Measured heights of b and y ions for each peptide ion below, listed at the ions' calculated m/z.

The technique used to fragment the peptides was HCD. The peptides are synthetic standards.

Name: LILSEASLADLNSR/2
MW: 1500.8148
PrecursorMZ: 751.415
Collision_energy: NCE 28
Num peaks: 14
175.12 646 y1
227.18 999 b2
262.15 159 y2
340.26 207 b3
489.28 171 y4
604.30 210 y5
638.33 314 y12 2+
675.34 771 y6
788.43 307 y7
875.46 988 y8
946.50 645 y9
1075.54 248 y10
1162.57 637 y11
1275.65 443 y12

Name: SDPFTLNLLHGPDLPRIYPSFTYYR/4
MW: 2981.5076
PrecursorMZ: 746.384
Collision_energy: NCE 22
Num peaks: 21
175.12 14 y1
203.07 615 b2
300.12 86 b3
301.65 11 y4 2+
447.19 81 b4
467.23 10 y7 2+
548.24 49 b5
661.34 108 y16 3+
699.03 43 y17 3+
731.88 24 y11 2+
736.72 34 y18 3+
774.74 145 y19 3+
788.42 84 y12 2+
812.43 223 y20 3+
846.12 557 y21 3+
888.45 19 b8
894.46 42 y14 2+
895.14 261 y22 3+
922.97 78 y15 2+
927.49 999 y23 3+
991.50 37 y16 2+

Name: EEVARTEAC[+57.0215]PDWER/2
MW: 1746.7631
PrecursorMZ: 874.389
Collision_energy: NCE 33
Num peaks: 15
175.12 390 y1
259.09 166 b2
490.24 999 y3
585.30 133 b5
702.32 111 y5
745.35 405 y12 2+
809.87 221 y13 2+
815.39 146 b7
886.43 99 b8
933.39 139 y7
1046.46 225 b9
1062.43 113 y8
1163.48 247 y9
1258.54 668 b11
1573.66 223 b13

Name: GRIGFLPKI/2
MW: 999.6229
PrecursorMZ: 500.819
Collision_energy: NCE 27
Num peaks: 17
132.10 39 y1
214.13 11 b2
260.20 47 y2
309.20 12 y5 2+
322.70 28 b6 2+
327.21 6 b3
357.25 224 y3
371.22 75 b7 2+
435.27 30 b8 2+
470.33 11 y4
531.30 87 b5
617.40 54 y5
644.39 999 b6
674.42 6 y6
741.44 16 b7
787.51 7 y7
869.54 49 b8

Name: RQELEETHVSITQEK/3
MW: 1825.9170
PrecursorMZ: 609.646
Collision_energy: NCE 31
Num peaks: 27
147.11 239 y1
276.16 101 y2
285.17 13 b2
404.21 53 y3
414.21 65 b3
443.72 26 b7 2+
471.26 297 y8 2+
505.26 167 y4
512.25 999 b8 2+
521.78 249 y9 2+
527.29 60 b4
561.78 431 b9 2+
586.30 47 y10 2+
605.30 530 b10 2+
618.35 109 y5
656.34 185 b5
661.84 81 b11 2+
705.38 974 y6
712.36 140 b12 2+
776.39 148 b13 2+
785.38 414 b6
804.45 628 y7
840.91 204 b14 2+
886.43 644 b7
941.51 76 y8
1023.49 103 b8
1122.55 46 b9

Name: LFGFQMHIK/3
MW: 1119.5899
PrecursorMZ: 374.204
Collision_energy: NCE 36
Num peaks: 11
147.11 664 y1
260.20 632 y2
261.16 139 b2
264.65 23 y4 2+
318.18 23 b3
397.26 999 y3
402.22 26 y6 2+
528.30 594 y4
656.35 292 y5
803.42 131 y6
860.44 235 y7

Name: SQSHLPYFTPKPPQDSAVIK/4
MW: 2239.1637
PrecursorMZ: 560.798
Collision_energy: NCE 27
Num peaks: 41
147.11 78 y1
216.10 127 b2
260.20 69 y2
277.14 17 b5 2+
325.67 70 b6 2+
359.27 17 y3
393.90 198 y11 3+
407.20 92 b7 2+
427.58 82 y12 3+
429.24 22 y8 2+
430.30 19 y4
440.19 81 b4
461.91 18 b12 3+
476.60 11 y13 3+
477.77 745 y9 2+
480.73 115 b8 2+
494.26 13 b13 3+
517.33 67 y5
531.26 168 b9 2+
541.81 135 y10 2+
553.27 343 b5
563.31 114 y15 3+
590.34 999 y11 2+
632.36 155 y6
640.86 627 y12 2+
650.33 83 b6
675.70 149 y18 3+
714.40 355 y13 2+
718.38 22 y19 3+
740.88 12 b13 2+
760.42 12 y7
795.93 91 y14 2+
813.39 351 b7
844.46 92 y15 2+
857.47 49 y8
862.43 13 b15 2+
901.00 14 y16 2+
954.53 399 y9
960.46 141 b8
1061.51 20 b9
1179.67 14 y11

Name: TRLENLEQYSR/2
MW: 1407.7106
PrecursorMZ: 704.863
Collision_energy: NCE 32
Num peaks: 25
175.12 999 y1
258.16 462 b2
262.15 236 y2
364.21 43 b6 2+
371.24 121 b3
425.21 299 y3
428.73 111 b7 2+
492.76 77 b8 2+
500.28 537 b4
553.27 976 y4
574.29 39 b9 2+
576.29 33 y9 2+
614.33 267 b5
617.81 18 b10 2+
654.34 265 y10 2+
682.32 608 y5
727.41 366 b6
795.40 359 y6
856.45 965 b7
909.44 805 y7
984.51 599 b8
1038.49 476 y8
1147.57 174 b9
1151.57 922 y9
1234.61 263 b10

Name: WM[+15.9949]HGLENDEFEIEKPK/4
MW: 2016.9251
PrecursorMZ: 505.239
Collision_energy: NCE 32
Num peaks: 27
147.11 147 y1
236.09 35 b3 2+
244.17 865 y2
307.70 163 y5 2+
372.26 310 y3
385.67 32 b6 2+
442.69 52 b7 2+
445.75 213 y7 2+
471.18 31 b3
500.20 518 b8 2+
501.30 685 y4
528.20 99 b4
564.72 233 b9 2+
567.79 84 y9 2+
614.39 999 y5
624.61 28 b15 3+
624.81 111 y10 2+
638.26 26 b10 2+
641.29 145 b5
689.33 76 y11 2+
743.43 627 y6
770.33 115 b6
884.37 37 b7
890.50 266 y7
999.40 151 b8
1128.44 198 b9
1275.51 36 b10

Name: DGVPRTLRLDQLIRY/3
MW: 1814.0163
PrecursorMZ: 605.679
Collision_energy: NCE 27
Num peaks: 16
173.06 24 b2
182.08 103 y1
272.12 47 b3
338.18 30 y2
448.26 89 b8 2+
451.27 27 y3
504.80 106 b9 2+
562.31 999 b10 2+
564.35 44 y4
626.34 75 b11 2+
645.88 47 y10 2+
682.89 60 b12 2+
692.41 393 y5
739.43 112 b13 2+
772.46 37 y12 2+
920.52 36 y7

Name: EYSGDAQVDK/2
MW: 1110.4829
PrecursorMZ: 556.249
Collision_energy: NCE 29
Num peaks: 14
147.11 116 y1
262.14 302 y2
293.11 102 b2
338.17 5 y6 2+
361.21 243 y3
380.15 6 b3
410.20 155 y8 2+
489.27 140 y4
491.73 13 y9 2+
560.30 365 y5
675.33 292 y6
732.35 543 y7
819.38 999 y8
982.45 27 y9

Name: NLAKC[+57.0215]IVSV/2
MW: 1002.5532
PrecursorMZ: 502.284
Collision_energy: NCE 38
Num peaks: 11
118.09 508 y1
205.12 999 y2
228.13 529 b2
299.17 247 b3
304.19 26 y3
427.27 87 b4
445.26 235 y8 2+
587.30 565 b5
700.38 221 b6
705.40 41 y6
799.45 31 b7